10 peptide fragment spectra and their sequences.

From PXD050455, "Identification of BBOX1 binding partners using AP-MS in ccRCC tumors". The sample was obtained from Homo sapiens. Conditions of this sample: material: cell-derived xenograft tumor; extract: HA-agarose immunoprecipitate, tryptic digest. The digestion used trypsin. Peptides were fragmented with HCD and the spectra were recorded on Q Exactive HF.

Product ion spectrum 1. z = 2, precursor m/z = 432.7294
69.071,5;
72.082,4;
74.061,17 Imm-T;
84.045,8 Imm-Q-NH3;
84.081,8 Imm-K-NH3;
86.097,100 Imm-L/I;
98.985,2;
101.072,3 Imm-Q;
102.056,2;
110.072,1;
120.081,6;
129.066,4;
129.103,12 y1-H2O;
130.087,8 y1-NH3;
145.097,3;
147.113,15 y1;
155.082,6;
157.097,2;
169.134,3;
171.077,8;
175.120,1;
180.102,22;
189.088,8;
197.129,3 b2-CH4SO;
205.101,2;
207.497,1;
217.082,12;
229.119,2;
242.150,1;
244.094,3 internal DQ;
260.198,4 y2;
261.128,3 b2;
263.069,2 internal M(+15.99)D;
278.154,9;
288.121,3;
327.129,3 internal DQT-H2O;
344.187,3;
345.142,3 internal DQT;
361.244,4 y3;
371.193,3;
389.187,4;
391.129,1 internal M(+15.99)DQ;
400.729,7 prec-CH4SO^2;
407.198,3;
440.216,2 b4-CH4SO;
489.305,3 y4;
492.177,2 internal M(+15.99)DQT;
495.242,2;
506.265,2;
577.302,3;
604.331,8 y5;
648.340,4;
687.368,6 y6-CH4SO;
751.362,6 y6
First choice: IM(+15.99)DQTLK (prob. 99%)
PTMs: oxidation on M2 | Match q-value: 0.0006 | Residues the ladder does not order: none

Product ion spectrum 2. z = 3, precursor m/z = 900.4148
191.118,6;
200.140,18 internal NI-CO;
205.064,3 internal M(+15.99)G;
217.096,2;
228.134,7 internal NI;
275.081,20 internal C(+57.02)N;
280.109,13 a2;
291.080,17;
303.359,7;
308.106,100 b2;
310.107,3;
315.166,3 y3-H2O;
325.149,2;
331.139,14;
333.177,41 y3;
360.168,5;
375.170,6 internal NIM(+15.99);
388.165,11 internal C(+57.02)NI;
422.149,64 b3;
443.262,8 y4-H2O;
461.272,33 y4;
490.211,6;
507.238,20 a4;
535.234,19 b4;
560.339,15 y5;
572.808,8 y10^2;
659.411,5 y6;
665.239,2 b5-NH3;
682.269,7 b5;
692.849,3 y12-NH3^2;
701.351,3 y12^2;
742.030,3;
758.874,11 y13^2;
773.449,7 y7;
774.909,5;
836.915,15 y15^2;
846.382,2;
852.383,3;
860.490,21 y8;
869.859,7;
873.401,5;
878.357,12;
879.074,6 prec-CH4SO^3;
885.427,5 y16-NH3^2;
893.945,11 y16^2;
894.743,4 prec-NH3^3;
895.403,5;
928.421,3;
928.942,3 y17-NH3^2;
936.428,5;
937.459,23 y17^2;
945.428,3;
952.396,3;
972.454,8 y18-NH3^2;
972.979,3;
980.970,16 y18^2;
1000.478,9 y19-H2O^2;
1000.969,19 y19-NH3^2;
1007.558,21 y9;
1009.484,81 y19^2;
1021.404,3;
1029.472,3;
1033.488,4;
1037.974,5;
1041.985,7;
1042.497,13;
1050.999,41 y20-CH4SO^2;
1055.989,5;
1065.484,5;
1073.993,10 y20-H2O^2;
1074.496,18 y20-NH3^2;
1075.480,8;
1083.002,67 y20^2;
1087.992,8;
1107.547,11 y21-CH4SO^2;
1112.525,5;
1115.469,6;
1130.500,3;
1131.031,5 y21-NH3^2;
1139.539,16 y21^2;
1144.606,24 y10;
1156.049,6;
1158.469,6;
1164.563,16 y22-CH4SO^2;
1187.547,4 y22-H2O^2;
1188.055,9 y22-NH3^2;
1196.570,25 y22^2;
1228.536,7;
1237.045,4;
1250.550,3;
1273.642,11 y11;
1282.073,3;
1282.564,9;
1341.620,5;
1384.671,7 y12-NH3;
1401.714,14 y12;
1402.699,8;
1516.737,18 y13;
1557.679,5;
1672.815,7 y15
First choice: FC(+57.02)NIM(+15.99)GSSNGVDQEHFSNVVKGEK (prob. 99%)
PTMs: carbamidomethylation on C2 and oxidation on M5 | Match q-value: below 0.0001 | Residues the ladder does not order: F1-C2, G10-V11, G22-K24

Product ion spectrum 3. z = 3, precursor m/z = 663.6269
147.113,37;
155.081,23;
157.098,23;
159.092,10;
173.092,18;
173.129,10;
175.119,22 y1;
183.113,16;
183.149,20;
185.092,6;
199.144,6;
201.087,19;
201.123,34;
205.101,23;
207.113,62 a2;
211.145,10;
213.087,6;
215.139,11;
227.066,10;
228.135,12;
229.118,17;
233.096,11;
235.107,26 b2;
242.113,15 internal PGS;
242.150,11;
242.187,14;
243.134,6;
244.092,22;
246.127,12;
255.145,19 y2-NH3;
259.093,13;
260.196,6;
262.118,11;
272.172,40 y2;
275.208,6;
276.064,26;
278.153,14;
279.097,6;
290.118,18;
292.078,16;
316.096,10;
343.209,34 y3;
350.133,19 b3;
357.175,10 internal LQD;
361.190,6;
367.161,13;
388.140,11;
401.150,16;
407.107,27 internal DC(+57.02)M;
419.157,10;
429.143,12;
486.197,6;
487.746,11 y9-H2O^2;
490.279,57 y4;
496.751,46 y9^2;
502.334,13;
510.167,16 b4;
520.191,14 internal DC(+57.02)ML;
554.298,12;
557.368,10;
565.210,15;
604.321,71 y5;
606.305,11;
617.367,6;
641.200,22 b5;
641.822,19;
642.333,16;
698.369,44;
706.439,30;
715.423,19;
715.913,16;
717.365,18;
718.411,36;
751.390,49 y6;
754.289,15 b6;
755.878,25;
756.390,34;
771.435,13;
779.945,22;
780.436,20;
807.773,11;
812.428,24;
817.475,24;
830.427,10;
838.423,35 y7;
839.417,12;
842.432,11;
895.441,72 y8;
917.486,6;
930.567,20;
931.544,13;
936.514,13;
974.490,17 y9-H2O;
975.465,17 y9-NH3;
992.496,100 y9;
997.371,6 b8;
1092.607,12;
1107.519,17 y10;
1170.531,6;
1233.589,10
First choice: AYDC(+57.02)MLQDPGSFNFAPR (prob. 99%)
PTMs: carbamidomethylation on C4 | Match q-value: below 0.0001 | Residues the ladder does not order: A1-Y2

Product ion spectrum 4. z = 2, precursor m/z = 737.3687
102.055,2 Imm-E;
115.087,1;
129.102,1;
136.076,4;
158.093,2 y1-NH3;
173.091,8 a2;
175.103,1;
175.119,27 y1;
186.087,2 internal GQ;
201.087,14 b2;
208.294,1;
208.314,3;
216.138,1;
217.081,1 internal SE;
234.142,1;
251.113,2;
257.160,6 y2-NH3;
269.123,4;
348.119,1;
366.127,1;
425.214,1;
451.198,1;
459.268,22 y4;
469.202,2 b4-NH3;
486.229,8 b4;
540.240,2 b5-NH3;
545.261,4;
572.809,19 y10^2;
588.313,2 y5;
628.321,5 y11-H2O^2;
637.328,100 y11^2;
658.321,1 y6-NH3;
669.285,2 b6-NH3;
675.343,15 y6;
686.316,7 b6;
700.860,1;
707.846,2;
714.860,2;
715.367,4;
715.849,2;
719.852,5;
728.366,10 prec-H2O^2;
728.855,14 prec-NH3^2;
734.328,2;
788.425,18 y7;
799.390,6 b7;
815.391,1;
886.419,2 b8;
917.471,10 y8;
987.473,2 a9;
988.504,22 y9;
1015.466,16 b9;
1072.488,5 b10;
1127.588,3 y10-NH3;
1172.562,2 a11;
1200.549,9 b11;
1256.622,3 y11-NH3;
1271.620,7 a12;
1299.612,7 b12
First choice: AEERAELSEGQVR (prob. 99%)
PTMs: none | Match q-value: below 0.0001 | Residues the ladder does not order: A1-E2

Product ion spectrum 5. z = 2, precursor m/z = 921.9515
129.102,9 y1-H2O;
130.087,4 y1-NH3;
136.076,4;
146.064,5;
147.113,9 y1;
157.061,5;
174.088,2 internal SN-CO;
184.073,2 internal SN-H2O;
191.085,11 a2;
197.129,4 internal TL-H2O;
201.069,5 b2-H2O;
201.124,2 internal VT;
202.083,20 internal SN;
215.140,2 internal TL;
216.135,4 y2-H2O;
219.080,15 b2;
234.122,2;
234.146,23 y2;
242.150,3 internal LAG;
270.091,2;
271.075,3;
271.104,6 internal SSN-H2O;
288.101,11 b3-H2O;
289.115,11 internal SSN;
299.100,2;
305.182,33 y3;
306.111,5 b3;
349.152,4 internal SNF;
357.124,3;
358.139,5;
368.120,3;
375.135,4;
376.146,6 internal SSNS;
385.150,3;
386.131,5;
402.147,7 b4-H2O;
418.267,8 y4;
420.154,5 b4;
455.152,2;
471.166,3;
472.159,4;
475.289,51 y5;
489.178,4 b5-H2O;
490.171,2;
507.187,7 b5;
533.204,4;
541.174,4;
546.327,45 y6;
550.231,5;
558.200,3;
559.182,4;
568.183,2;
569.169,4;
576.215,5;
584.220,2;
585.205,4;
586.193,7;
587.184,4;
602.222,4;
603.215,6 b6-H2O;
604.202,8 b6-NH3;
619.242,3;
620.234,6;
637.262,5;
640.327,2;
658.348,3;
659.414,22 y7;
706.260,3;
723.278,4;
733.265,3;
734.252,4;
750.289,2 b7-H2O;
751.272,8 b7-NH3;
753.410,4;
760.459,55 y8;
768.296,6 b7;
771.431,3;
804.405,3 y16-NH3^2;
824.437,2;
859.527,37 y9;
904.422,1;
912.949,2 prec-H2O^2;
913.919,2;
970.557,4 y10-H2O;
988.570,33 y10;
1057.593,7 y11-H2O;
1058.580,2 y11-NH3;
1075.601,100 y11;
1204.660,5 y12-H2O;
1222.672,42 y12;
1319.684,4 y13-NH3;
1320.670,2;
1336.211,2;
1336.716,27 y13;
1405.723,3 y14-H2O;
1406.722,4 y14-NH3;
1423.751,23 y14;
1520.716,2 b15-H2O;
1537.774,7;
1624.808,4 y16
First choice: MSSNSNFSEVTLAGLASK (prob. 99%)
PTMs: none | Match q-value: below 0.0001 | Residues the ladder does not order: M1-S2

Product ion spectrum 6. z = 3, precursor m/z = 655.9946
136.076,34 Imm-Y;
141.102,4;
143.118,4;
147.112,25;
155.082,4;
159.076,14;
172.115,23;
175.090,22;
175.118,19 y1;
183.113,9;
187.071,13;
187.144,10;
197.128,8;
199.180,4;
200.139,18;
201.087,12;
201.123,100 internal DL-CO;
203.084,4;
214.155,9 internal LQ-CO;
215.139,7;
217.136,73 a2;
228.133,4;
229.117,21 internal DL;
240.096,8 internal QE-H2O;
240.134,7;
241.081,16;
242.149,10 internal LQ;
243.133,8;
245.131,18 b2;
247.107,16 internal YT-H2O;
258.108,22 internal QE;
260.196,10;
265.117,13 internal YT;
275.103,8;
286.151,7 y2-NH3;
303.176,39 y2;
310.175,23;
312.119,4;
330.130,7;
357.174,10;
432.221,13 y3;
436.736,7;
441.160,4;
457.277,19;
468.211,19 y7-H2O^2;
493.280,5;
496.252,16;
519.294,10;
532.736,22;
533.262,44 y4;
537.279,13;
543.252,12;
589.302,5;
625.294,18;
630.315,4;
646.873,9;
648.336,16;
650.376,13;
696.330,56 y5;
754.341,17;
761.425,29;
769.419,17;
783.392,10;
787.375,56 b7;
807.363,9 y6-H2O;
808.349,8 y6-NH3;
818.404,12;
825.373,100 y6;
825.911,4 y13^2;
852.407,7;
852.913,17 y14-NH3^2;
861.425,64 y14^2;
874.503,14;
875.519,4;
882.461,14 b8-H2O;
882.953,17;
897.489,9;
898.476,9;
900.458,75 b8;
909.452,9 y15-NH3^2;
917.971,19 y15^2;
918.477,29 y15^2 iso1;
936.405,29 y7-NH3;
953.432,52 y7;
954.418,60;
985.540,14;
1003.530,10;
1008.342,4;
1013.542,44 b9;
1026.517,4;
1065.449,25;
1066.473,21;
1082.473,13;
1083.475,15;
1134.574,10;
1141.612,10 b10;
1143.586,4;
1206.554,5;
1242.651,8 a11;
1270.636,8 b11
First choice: MLAAREDLLQEYTEQR (prob. 99%)
PTMs: none | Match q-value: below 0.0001 | Residues the ladder does not order: A4-D7

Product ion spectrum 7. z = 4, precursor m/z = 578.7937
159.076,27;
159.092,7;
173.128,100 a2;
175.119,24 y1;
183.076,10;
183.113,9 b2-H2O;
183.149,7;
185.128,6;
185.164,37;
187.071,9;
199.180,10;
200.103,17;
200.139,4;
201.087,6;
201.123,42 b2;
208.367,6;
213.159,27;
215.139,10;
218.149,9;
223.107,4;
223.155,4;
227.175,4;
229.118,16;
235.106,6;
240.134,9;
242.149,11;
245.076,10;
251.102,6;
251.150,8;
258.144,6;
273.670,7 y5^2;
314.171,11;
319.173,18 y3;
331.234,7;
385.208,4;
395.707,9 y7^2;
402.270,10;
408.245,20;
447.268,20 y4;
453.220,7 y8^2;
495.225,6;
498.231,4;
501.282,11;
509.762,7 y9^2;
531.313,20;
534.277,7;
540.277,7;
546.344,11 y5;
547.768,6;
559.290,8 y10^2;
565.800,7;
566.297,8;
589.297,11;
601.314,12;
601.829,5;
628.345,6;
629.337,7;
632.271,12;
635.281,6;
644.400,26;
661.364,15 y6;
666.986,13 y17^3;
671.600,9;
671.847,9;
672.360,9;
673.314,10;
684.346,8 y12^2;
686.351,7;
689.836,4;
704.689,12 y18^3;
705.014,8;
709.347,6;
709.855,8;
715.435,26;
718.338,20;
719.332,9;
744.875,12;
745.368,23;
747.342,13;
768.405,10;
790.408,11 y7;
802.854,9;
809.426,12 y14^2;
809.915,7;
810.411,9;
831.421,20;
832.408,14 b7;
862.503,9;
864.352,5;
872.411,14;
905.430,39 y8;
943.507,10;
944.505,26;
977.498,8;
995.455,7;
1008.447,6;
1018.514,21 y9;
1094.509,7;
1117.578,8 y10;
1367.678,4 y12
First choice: SLLDEHHISYVIDEDVKSGR (prob. 99%)
PTMs: none | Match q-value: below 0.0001 | Residues the ladder does not order: S1-L2, D4-H6, S9-Y10, S18-G19

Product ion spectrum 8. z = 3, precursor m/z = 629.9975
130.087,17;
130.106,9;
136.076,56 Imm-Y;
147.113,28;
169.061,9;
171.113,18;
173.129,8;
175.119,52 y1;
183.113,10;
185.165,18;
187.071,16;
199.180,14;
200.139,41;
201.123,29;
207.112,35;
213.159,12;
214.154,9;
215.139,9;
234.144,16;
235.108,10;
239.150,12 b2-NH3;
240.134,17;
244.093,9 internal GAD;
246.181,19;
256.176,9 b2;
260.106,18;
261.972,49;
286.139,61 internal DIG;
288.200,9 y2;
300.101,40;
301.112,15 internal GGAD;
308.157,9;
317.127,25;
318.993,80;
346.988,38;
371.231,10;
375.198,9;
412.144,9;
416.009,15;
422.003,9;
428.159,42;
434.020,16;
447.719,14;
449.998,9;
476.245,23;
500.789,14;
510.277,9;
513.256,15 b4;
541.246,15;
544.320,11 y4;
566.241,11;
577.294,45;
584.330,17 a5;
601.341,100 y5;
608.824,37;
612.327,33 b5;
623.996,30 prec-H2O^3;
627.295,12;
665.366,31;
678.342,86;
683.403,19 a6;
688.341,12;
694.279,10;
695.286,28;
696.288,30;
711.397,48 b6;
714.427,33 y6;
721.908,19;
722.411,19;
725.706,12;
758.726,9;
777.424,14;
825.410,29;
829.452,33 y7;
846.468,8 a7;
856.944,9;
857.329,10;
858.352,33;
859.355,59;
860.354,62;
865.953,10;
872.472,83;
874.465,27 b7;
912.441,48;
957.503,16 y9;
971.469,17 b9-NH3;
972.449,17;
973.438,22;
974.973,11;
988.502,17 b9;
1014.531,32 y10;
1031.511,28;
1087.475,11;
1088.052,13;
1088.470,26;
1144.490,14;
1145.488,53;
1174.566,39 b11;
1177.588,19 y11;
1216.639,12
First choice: VRPC(+57.02)VVYGGADIGQQIR (prob. 99%)
PTMs: carbamidomethylation on C4 | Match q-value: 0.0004 | Residues the ladder does not order: V1-R2, P3-C4

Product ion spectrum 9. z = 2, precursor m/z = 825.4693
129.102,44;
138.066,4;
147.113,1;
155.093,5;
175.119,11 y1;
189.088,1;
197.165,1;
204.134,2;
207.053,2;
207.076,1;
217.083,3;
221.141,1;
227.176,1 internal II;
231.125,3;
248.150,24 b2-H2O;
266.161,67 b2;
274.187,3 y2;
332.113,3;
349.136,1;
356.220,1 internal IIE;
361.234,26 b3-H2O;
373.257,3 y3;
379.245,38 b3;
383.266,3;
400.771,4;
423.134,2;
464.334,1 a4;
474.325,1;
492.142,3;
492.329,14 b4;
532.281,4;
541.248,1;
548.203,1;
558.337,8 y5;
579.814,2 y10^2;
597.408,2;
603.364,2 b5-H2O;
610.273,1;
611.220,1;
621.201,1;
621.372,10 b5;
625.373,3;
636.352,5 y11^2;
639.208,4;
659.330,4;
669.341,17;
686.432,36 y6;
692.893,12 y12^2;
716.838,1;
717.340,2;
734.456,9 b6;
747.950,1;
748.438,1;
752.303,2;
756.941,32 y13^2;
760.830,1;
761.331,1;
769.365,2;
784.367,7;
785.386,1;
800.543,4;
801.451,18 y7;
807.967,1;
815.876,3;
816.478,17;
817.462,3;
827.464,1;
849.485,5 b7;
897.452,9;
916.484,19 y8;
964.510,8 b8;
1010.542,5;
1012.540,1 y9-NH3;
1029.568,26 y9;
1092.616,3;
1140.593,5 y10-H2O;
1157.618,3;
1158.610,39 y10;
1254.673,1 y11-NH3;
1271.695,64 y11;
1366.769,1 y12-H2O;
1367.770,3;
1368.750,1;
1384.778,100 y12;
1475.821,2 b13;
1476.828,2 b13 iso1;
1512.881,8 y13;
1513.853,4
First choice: HKIIELDDKGQVVR (prob. 99%)
PTMs: none | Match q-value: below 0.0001 | Residues the ladder does not order: G10-Q11

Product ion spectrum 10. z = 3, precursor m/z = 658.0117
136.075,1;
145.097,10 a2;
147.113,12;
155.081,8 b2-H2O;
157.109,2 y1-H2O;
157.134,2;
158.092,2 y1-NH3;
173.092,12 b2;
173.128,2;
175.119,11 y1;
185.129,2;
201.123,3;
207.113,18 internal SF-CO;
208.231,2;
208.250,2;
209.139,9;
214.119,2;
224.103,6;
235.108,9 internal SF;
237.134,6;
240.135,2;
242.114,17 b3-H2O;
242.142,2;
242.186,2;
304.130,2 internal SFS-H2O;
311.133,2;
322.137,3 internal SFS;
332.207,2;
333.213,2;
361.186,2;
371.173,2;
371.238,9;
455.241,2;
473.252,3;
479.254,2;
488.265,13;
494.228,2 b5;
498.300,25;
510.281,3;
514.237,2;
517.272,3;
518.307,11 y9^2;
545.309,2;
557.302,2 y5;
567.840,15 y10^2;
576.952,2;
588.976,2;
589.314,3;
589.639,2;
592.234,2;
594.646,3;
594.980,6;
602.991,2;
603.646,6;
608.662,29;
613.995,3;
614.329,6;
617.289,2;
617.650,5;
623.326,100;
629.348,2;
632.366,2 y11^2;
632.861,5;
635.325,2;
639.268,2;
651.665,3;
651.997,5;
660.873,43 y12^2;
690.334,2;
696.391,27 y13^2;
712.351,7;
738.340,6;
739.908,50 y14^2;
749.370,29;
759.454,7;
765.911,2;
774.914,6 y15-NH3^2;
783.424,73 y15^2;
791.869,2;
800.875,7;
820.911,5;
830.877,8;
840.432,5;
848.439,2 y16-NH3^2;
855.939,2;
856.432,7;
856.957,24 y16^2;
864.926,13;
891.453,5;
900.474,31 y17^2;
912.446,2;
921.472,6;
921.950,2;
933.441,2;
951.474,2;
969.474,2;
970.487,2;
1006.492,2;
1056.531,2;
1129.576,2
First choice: ATSFSSAGEVPKPRPPSTR (prob. 99%)
PTMs: none | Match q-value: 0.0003 | Residues the ladder does not order: A1-T2, P11-R14, P15-T18